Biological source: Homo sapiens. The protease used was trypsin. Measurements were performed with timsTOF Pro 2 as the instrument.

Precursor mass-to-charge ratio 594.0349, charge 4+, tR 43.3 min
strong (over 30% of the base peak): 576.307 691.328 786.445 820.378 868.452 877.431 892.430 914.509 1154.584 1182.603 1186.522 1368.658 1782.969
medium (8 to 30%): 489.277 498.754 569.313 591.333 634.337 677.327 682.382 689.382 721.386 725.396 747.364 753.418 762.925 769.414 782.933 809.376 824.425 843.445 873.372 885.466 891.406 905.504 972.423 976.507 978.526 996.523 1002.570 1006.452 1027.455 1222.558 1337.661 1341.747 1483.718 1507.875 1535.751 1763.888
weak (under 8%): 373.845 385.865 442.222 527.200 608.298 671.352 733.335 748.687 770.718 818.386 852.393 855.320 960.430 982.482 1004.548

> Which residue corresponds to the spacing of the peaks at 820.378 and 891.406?
A residue mass of 71.037, that of alanine (A), matches the observed gap of 71.028.

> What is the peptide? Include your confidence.
IRDKPEEQWWNAEDSEGKR
Est. probability: 0.99

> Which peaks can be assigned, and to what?
489.277: y4; 498.754: b8^2; 576.307: y5; 691.328: y6; 721.386: b6-18; 733.335: b11-17^2; 820.378: y7; 868.452: b7; 873.372: y14-18^2; 891.406: y8; 996.523: b8; 1027.455: b17-17^2; 1154.584: a9; 1182.603: b9; 1368.658: b10; 1535.751: b12-18

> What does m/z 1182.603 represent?
The m/z 1182.603 peak is b9, meaning the first 9 residues (IRDKPEEQW), charge 1+.

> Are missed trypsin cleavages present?
The number of missed sites is 2: after R2 and K18.

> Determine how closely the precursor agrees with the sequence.
Compared with the calculated m/z (594.0359), the error amounts to -1.7 ppm.